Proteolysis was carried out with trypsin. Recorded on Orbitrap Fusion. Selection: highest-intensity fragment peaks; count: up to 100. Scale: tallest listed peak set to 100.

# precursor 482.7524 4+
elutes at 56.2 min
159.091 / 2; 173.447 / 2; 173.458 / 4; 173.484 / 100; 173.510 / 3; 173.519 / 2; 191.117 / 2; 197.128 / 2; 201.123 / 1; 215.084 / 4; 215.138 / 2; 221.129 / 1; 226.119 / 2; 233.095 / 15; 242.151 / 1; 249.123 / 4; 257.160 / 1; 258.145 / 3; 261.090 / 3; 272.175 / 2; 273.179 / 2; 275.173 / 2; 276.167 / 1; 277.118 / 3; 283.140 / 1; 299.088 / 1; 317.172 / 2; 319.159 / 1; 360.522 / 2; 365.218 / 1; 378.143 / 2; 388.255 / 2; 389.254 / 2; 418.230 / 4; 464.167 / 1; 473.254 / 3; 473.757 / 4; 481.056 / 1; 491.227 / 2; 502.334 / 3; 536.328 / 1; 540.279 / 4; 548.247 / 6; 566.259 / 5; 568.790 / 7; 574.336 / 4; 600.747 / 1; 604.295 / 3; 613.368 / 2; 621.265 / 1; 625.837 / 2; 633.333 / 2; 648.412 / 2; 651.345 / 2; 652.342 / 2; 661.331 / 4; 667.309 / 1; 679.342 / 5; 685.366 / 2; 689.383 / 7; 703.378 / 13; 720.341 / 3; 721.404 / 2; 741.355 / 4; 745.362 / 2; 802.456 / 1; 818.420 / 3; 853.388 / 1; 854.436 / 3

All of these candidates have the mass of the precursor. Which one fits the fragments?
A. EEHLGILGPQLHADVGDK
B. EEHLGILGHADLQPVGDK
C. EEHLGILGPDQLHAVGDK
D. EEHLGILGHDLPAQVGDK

Answer: A
The counts of b and y ions that match are 11 for A, 8 for B, 8 for C and 7 for D.

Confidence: confident, 99%
Fragment annotation: 568.790 is y11++; 548.247 is b5-H2O+; 679.342 is b6+; 566.259 is b5+; 540.279 is y10++; 741.355 is y7+; 661.331 is b6-H2O+; 418.230 is y4+; 473.757 is b9++; 854.436 is y8+; 604.295 is y6+; 360.522 is y10+++; 378.143 is b3-H2O+; 491.227 is b4-H2O+; 651.345 is a6+; 319.159 is y3+